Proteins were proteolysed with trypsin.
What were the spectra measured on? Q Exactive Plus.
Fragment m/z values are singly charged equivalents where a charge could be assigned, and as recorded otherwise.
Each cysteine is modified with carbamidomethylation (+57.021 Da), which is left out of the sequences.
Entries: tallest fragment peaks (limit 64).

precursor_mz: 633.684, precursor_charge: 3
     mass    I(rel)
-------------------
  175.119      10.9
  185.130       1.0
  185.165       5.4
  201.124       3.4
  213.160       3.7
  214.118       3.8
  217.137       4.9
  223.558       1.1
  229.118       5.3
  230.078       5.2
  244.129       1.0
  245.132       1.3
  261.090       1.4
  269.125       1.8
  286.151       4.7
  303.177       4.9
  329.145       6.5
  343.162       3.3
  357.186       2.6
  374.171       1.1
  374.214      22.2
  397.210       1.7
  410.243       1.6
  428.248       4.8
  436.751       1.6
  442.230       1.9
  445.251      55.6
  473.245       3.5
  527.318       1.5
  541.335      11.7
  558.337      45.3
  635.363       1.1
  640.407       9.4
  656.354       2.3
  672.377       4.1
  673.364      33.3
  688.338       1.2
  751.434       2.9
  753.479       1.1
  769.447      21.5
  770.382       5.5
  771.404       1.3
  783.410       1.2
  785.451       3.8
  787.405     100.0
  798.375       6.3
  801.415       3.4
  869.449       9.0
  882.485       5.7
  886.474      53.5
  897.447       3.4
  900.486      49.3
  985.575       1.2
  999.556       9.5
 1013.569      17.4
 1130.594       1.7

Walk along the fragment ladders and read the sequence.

Precursor (3+) at m/z 633.684: neutral mass 1898.030 Da.

Starting from water plus a proton (19.018), the y series reads from the C-terminus:
y1 175.119: +156.101 = R
y2 303.177: +128.058 = Q
y3 374.214: +71.037 = A
y4 445.251: +71.037 = A
y5 558.337: +113.086 = L/I
y6 673.364: +115.027 = D
y7 787.405: +114.041 = N
y8 886.474: +99.069 = V
y9 999.556: +113.082 = L/I
y10 1130.594: +131.038 = M
The last y ion falls 768.44 short of MH+, which corresponds to residues not identified by this step

b series, N-terminal end first, starting from the mass of a proton (1.007):
b2 229.118: +228.111 = perhaps D + L/I, or E + V, or M + P (order unknown)
b4 428.248: +199.130 = perhaps A + K (order unknown)
b5 541.335: +113.087 = L/I
b6 640.407: +99.072 = V
b7 769.447: +129.040 = E
b8 900.486: +131.039 = M
b9 1013.569: +113.083 = L/I

So far the sequence reads {228.111}{199.130}LVEMLVNDLAAQR, with masses in place of the unread parts. Read L as L or I.

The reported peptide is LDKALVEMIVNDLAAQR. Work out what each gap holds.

228.111: LD, 228.111 by calculation
199.130: KA, 199.132 by calculation
Peptide mass: 1898.030 Da (calculated).

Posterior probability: 0.99
Marked peaks: 175.119 -> y1+; 185.130 -> internal AL; 185.165 -> internal LV-CO; 201.124 -> a2+; 213.160 -> internal LV; 214.118 -> internal VN; 217.137 -> internal MI-CO; 229.118 -> b2+; 230.078 -> internal ND; 244.129 -> internal DK; 245.132 -> internal MI; 261.090 -> internal EM; 286.151 -> y2-NH3+; 303.177 -> y2+; 329.145 -> internal VND; 343.162 -> internal NDL; 357.186 -> y3-NH3+; 374.171 -> internal EMI; 374.214 -> y3+; 410.243 -> b4-H2O+; 428.248 -> b4+; 442.230 -> b8-NH3++; 445.251 -> y4+; 473.245 -> internal LVEM; 541.335 -> b5+; 558.337 -> y5+; 640.407 -> b6+; 673.364 -> y6+; 751.434 -> b7-H2O+; 769.447 -> b7+; 770.382 -> y7-NH3+; 787.405 -> y7+; 869.449 -> y8-NH3+; 886.474 -> y8+; 900.486 -> b8+; 985.575 -> a9+; 999.556 -> y9+; 1013.569 -> b9+; 1130.594 -> y10+